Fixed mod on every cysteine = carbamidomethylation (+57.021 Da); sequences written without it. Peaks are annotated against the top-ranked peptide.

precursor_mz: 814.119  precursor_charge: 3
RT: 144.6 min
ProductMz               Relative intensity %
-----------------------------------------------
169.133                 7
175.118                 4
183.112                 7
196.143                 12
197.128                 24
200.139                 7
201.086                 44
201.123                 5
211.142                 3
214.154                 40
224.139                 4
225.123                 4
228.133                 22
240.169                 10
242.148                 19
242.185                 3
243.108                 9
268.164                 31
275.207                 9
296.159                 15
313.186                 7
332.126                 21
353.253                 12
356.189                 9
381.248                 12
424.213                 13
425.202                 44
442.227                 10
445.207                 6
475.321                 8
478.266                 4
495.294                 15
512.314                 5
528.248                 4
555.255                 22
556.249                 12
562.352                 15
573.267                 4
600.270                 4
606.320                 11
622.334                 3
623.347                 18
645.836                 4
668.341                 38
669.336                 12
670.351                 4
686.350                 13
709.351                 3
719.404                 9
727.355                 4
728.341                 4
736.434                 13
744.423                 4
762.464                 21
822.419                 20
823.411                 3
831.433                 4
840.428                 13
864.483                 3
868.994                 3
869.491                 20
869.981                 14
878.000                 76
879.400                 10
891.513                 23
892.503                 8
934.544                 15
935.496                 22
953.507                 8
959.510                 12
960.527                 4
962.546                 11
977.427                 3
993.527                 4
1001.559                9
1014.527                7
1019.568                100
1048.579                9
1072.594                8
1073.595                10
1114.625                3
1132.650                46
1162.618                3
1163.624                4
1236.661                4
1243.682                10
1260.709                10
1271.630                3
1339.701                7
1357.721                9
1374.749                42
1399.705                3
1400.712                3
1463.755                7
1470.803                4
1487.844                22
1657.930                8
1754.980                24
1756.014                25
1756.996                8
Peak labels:
y2: 275.207
y4: 475.321
y5: 562.352
y7: 762.464
y8: 891.513
y9: 962.546
y10: 1019.568
y11: 1132.650
y12: 1260.709
y13: 1374.749
y14: 1487.844
y14++: 744.423
y16: 1657.930
y17: 1754.980
y17++: 878.000
y18++: 934.544
b2: 242.148
b3: 313.186
b4: 442.227
b5: 573.267
b6: 686.350
b8: 840.428
b9: 953.507
y10-H2O: 1001.559
y12-NH3: 1243.682
y13-NH3: 1357.721
y14-NH3: 1470.803
y17-H2O++: 868.994
y17-NH3++: 869.491
b2-H2O: 224.139
b2-NH3: 225.123
b3-NH3: 296.159
b4-H2O: 424.213
b4-NH3: 425.202
b5-H2O: 555.255
b6-H2O: 668.341
b8-H2O: 822.419
b9-H2O: 935.496
b10-H2O: 1048.579
b11-H2O: 1162.618
a2: 214.154
int SL-H2O: 183.112
int LN-CO: 200.139
int AE: 201.086
int SL: 201.123
int LP: 211.142
int LN: 228.133
int LK: 242.185
int NQ: 243.108
int LPG: 268.164
int AEM: 332.126
int LNQ: 356.189
int LPGI: 381.248
int IAEM: 445.207
int PGILN: 495.294
int PGILNQ: 623.347
b11-H2O isotope: 1163.624
Candidate: QIAEMLPGILNQLGAESLSSLKK (0.99)
Mods: none
Share of listed intensity explained: 76%
Bond coverage: 18 of 22
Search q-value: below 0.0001
Protein: Transcription factor BTF3 (MEDL_8644, A0A8S3Q9C1)
Protein positions: 117-139
Neutral mass: 2439.335 Da
Residues the ladder does not order: Q1-I2, S17-L18, S20-L21

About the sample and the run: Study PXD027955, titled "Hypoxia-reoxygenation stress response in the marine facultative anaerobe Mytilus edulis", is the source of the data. This one is from Mytilus edulis. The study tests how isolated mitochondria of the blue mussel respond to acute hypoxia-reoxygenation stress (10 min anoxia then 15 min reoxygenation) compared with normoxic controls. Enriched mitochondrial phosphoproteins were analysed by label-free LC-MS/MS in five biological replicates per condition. Sample details: material: digestive gland mitochondria; extract: phosphoprotein enrichment; treatment: hypoxia-reoxygenation (10 min anoxia, 15 min reoxygenation). Enzyme used for proteolysis: trypsin. Instrument for these spectra: Q Exactive.